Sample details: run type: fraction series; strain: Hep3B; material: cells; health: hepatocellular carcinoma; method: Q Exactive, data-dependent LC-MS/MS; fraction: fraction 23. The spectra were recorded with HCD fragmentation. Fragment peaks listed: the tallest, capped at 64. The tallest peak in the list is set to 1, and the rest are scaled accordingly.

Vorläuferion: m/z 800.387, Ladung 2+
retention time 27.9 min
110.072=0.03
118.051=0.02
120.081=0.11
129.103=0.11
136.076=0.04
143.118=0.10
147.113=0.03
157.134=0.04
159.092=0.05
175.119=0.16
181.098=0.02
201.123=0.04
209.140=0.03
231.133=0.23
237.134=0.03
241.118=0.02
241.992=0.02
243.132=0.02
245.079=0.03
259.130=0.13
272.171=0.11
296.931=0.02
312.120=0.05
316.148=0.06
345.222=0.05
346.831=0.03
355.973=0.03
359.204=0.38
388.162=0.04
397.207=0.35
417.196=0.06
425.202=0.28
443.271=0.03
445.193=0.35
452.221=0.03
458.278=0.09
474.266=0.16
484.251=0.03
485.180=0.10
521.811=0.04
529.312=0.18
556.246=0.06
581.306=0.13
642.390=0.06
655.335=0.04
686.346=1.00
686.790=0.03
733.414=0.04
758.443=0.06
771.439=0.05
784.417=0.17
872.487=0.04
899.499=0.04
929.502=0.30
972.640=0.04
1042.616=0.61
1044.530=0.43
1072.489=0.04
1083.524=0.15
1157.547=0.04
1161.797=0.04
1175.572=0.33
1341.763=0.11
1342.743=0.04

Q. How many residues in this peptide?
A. Number of residues: 15.

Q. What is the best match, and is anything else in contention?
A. (-17.03)-QEAIMDGTEIAVSPR, 0.99

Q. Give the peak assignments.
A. 175.119: y1, 272.171: y2, 312.120: b3, 359.204: y3, 397.207: a4, 425.202: b4, 458.278: y4, 529.312: y5, 556.246: b5, 642.390: y6, 771.439: y7, 872.487: y8, 929.502: y9, 1044.530: y10, 1157.547: y11-H2O, 1175.572: y11

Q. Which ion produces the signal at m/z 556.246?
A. Peak m/z 556.246 -> b5: the first 5 residues (QEAIM), charge 1+.

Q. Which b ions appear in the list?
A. b3, b4 and b5.

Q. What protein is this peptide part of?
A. E3 ubiquitin-protein ligase RING1 (RING1, Q06587), residues 26 to 40.

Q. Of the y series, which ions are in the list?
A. y1, y2, y3, y4, y5, y6, y7, y8, y9, y10 and y11.